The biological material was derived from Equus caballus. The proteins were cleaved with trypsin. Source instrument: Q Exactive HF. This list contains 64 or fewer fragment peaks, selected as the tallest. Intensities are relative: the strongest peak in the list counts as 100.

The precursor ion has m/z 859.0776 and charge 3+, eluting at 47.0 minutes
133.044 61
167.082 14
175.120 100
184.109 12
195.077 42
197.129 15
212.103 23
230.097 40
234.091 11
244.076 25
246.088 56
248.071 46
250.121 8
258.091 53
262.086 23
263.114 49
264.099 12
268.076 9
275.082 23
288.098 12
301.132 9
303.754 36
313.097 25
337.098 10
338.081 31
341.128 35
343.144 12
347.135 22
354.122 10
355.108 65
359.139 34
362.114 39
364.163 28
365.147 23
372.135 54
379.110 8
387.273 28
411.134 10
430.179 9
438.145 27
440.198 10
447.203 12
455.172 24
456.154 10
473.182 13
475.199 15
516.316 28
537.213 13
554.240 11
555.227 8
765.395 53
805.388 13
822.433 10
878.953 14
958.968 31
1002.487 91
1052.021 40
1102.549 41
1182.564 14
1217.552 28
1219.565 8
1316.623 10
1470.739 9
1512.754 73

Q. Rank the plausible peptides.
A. NPC(+57.02)TVSC(+57.02)NIPVVSGREC(+57.02)EEVIR [99%]

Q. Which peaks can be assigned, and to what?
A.
175.12	y(1)
387.27	y(3)
516.32	y(4)
805.39	y(6)
765.40	y(13)++
878.95	y(15)++
958.97	y(16)++
1002.49	y(17)++
1052.02	y(18)++
1102.55	y(19)++
1182.56	y(20)++
212.10	b(2)
372.14	b(3)
473.18	b(4)
1217.55	y(10)-NH3
1316.62	y(11)-NH3
1512.75	y(13)-NH3
195.08	b(2)-NH3
354.12	b(3)-H2O
355.11	b(3)-NH3
455.17	b(4)-H2O
456.15	b(4)-NH3
554.24	b(5)-H2O
555.23	b(5)-NH3
184.11	a(2)
197.13	int(PV)
230.10	int(PC(+57.02)-CO)
234.09	int(C(+57.02)T-CO)
244.08	int(C(+57.02)T-H2O)
248.07	int(SC(+57.02))
258.09	int(PC(+57.02))
262.09	int(C(+57.02)T)
275.08	int(C(+57.02)N)
341.13	int(PC(+57.02)T-H2O)
359.14	int(PC(+57.02)T)
362.11	int(SC(+57.02)N)
475.20	int(SC(+57.02)NI)
133.04	immonium C(cam)

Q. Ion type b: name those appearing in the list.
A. b2, b3 and b4.

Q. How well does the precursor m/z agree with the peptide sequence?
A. The m/z should be 859.0736 in theory, so the error is +4.7 ppm.

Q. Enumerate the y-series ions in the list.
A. y1, y3, y4, y6, y13, y15, y16, y17, y18, y19 and y20.